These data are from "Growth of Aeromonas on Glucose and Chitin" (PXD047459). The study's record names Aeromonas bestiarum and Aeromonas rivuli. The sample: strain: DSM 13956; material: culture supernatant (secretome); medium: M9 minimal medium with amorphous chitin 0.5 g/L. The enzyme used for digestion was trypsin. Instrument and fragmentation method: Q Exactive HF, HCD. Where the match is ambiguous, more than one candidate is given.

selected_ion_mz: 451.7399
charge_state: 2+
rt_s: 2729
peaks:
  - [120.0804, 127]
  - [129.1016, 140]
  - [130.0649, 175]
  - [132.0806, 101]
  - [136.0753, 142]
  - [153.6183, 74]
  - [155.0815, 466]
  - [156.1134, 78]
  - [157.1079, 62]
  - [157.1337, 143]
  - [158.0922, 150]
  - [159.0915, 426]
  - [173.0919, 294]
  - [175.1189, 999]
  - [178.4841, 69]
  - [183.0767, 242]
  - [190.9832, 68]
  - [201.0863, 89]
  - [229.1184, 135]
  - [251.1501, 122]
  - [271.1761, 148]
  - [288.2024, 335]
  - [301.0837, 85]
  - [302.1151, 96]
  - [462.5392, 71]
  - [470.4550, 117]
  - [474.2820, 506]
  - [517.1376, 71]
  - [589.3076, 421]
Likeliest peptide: EAIDWLR - 98%
Formula: C41H63N11O12 | Calculated monoisotopic mass: 901.4658 Da | Mass error: -0.6 ppm | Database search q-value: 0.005 | Precursor neutral mass: 901.465 Da
Explained peaks: y1 = 175.1189, y3 = 474.2820, Imm-W = 159.0915, y4 = 589.3076, y2 = 288.2024, a2 = 173.0919, b2-H2O = 183.0767, y1-NH3 = 158.0922, y2-NH3 = 271.1761, internal ID = 229.1184, internal DW = 302.1151, b2 = 201.0863, y1-H2O = 157.1079